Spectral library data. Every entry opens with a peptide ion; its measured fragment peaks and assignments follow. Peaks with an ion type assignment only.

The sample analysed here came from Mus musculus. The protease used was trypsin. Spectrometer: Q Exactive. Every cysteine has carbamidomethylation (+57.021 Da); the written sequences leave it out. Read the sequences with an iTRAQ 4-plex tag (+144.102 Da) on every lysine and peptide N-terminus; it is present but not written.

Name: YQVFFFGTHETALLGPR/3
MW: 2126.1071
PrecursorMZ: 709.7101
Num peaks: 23
101.071 114 immonium Q
110.071 743 immonium H
120.081 999 immonium F
136.076 496 immonium Y
145.108 473 whole tag
158.092 120 y1-NH3
175.119 519 y1
255.145 138 y2-NH3
308.173 119 b1
312.167 147 y3-NH3
329.193 123 y3
436.231 347 b2
442.277 166 y4
497.280 134 y9++
535.300 487 b3
626.397 151 y6
654.373 113 a4
682.369 433 b4
727.447 518 y7
829.429 213 b5
856.490 537 y8
993.547 184 y9
1151.617 171 y11
Confidence: near certain, 99%